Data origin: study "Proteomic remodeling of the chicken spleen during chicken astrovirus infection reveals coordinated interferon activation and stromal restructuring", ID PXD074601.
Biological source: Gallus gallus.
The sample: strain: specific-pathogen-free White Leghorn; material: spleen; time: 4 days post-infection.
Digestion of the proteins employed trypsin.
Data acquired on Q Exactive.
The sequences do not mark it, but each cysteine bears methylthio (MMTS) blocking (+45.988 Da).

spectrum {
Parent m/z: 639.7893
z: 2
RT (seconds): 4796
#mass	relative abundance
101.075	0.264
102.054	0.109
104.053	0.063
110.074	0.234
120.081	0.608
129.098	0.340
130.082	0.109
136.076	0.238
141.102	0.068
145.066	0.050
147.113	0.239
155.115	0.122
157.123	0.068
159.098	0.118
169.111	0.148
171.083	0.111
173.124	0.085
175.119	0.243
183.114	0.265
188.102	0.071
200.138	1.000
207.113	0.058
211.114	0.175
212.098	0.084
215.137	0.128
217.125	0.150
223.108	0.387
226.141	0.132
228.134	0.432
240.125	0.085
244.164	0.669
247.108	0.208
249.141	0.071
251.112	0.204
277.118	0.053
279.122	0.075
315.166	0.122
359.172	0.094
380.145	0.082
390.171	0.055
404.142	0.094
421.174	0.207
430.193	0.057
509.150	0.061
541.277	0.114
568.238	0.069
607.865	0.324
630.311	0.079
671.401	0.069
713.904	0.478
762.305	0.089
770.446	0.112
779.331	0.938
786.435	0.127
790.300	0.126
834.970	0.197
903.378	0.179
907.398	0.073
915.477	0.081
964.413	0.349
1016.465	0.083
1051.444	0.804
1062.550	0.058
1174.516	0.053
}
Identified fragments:
mz,ion
120.081,immonium F
175.119,y1
200.138,a2
228.134,b2
315.166,b3
359.172,int(PNF)
390.171,y6++
404.142,y3-NH3
421.174,y3
568.238,y4
762.305,y6-NH3
779.331,y6
907.398,y7
964.413,y8
1051.444,y9
Candidates:
- NLSGQPNFPCR (prob. 99%)
Mods: only the fixed ones
Monoisotopic mass: 1277.5645 Da
Explained intensity: 41%
Bonds covered: 7 of 10
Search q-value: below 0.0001
Protein: Transmembrane 9 superfamily member (TM9SF3, A0A8V0ZCD6)
Order not shown by the fragments: N1-L2, P6-N7, P9-C10